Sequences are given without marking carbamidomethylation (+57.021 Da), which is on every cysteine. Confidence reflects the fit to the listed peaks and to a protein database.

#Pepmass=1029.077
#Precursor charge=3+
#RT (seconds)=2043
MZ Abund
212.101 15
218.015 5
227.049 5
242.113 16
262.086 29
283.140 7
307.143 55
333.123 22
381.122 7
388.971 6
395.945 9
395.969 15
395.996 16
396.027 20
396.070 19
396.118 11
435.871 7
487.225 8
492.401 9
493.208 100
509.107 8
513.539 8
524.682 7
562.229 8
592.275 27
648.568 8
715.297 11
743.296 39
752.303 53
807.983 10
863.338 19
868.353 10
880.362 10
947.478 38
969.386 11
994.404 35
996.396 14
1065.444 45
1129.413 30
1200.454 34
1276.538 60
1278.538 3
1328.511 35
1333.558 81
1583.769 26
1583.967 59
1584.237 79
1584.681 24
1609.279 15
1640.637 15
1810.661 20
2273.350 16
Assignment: TCAICHPECAQTCYGPNANQCVGECK
Conf.: high, 99%
Modified residues: only the fixed ones
Molecular formula: C121H189N39O44S6
Monoisotopic mass: 3084.2075 Da
Explained peaks: y2 at 307.143 | y4 at 493.208 | y5 at 592.275 | y6 at 752.303 | y7 at 880.362 | y8 at 994.404 | y9 at 1065.444 | y11 at 1276.538 | y12 at 1333.558 | b2 at 262.086 | b3 at 333.123 | b6 at 743.296 | b8 at 969.386 | b9 at 1129.413 | b10 at 1200.454 | b11 at 1328.511 | b12^2+ at 715.297 | y7-17 at 863.338 | PN internal at 212.101 | PNA internal at 283.140 | CYG internal at 381.122

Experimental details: Sample species: Schistosoma mansoni. Recorded for this sample: material: esophageal fragment; time: adult, 45 days after mouse infection. Digest: trypsin.